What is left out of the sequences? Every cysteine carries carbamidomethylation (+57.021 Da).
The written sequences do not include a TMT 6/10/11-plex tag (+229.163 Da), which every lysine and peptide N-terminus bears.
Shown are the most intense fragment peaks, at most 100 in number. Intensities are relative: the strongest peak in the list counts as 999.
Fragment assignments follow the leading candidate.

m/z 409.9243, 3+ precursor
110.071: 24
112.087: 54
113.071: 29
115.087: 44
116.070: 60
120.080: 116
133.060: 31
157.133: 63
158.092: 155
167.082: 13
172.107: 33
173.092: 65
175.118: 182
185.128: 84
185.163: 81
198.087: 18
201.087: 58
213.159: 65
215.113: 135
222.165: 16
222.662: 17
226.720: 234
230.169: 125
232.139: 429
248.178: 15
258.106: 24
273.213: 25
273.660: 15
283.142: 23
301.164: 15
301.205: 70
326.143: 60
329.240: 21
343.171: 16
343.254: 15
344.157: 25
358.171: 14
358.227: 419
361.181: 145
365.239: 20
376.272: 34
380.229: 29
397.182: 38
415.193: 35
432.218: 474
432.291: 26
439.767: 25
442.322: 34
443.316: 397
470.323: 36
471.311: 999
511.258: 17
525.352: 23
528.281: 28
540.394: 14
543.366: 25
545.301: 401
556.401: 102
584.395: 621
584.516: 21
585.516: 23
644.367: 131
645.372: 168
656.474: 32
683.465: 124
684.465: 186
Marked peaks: immonium R-17 at 112.087, internal LA-28 at 157.133, y1-17 at 158.092, internal AE-28 at 173.092, y1 at 175.118, internal LA at 185.128, internal IV-28 at 185.163, internal AE at 201.087, internal IV at 213.159, y2-17 at 215.113, intact tag at 230.169, y2 at 232.139, internal AEG at 258.106, a1 at 273.213, b1 at 301.205, y3-18 at 343.171, y3-17 at 344.157, b2 at 358.227, y3 at 361.181, y4-17 at 415.193, y4 at 432.218, a3 at 443.316, b3 at 471.311, y5-17 at 528.281, y5 at 545.301, a4 at 556.401, b4 at 584.395, y6 at 644.367, b5 at 683.465
Candidate sequences: {"AGIIVLAEGR": "near certain"}
Modified residues: only the fixed ones
Calculated mass: 1226.7550 Da
Backbone bonds with an ion: 9 of 9
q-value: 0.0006
Neutral mass: 1226.751 Da

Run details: Taxonomy: Arabidopsis thaliana. Digestion enzyme: trypsin. Mass spectrometer Q Exactive, fragmentation HCD.